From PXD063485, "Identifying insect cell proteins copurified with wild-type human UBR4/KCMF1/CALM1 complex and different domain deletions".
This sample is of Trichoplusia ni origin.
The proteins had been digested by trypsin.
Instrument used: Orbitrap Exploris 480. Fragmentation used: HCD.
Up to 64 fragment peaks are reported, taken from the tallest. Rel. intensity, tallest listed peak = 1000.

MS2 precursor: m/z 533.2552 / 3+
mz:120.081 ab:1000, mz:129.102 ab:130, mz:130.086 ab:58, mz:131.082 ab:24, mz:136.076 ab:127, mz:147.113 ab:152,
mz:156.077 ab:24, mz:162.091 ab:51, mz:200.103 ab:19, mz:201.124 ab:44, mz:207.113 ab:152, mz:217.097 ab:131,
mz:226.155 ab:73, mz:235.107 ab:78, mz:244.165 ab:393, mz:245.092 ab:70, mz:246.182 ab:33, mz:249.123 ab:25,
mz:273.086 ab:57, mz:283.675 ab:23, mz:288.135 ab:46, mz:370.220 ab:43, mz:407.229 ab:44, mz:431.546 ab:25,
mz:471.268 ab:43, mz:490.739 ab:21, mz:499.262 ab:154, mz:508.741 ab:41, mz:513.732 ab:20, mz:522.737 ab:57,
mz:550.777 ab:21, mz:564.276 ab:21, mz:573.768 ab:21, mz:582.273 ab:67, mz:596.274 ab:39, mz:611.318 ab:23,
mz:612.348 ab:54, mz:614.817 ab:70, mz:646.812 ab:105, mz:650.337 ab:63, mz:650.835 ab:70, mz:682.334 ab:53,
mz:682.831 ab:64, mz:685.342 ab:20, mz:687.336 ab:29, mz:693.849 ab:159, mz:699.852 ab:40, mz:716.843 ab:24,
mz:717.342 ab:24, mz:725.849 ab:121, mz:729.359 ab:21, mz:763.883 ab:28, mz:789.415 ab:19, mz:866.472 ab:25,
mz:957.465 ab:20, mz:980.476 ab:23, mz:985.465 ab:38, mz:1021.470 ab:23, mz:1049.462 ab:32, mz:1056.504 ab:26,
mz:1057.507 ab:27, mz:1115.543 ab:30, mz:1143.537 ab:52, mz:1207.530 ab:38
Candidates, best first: {"FSAPRHGSM(+15.99)GFYPK": 0.99}
Modifications: oxidation on M9 | Elemental formula: C73H104N20O19S | Monoisotopic mass: 1596.7507 Da | Precursor error: -4.4 ppm | Explained intensity: 72% | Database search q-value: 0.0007 | Source protein: 60S ribosomal protein L3 (LOC113506956, A0A7E5WYP5) | Position in protein: 6-19 | Observed mass: 1596.744 Da | Order not shown by the fragments: P4-M9
Peak annotations:
- Imm-F, 120.081
- y1-18, 129.102
- y1-17, 130.086
- Imm-Y, 136.076
- y1, 147.113
- a2, 207.113
- b2-18, 217.097
- y2-18, 226.155
- b2, 235.107
- y2, 244.165
- b3-18, 288.135
- y3, 407.229
- y11^3+, 431.546
- b10-18^2+, 513.732
- b10^2+, 522.737
- b11^2+, 596.274
- y5, 611.318
- y11-64^2+, 614.817
- y11^2+, 646.812
- y12-64^2+, 650.337
- y12-64^2+ isotope, 650.835
- y12^2+, 682.334
- y12^2+ isotope, 682.831
- y13-64^2+, 693.849
- y13-18^2+, 716.843
- y13-17^2+, 717.342
- y13^2+, 725.849
- b10-64, 980.476